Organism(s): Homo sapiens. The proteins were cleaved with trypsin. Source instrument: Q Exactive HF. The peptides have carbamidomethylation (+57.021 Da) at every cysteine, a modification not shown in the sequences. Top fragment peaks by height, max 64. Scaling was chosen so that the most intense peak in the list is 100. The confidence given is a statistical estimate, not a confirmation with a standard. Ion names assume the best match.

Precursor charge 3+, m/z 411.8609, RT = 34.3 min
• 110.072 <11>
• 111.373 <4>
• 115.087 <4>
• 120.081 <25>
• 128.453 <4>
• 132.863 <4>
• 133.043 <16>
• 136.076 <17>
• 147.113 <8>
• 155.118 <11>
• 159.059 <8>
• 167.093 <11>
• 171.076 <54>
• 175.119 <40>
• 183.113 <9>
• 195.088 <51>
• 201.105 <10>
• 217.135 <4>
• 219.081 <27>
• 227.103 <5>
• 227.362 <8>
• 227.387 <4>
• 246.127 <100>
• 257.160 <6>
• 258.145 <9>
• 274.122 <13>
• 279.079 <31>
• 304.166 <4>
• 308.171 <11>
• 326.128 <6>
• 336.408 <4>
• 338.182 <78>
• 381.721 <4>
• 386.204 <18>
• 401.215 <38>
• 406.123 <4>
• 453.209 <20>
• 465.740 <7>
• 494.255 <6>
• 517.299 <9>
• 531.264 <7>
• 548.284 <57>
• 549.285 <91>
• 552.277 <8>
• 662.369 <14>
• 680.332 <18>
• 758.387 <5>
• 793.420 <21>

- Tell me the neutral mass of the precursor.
  By the relation M = (m/z − 1.00728) × 3, M is 1232.561 Da.

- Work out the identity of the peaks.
  175.119: y1 +R
338.182: y2 +Y
453.209: y3 +D
552.277: y4 +V
680.332: y5 +Q
793.420: y6 +L
465.740: y7(2+) +H
494.255: y8(2+) +G
219.081: a2
308.171: int(GHL)
326.128: int(MGH)
110.072: imm H
136.076: imm Y

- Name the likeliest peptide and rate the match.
  1) DMGHLQVDYR (confident, 99%)

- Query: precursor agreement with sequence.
  Calculated m/z 411.8609 implies an error of +0.1 ppm.

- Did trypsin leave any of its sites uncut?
  Zero.

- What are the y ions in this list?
  y1, y2, y3, y4, y5, y6, y7 and y8.

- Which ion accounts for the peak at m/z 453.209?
  m/z 453.209: y3, the last 3 residues (DYR), charge 1+.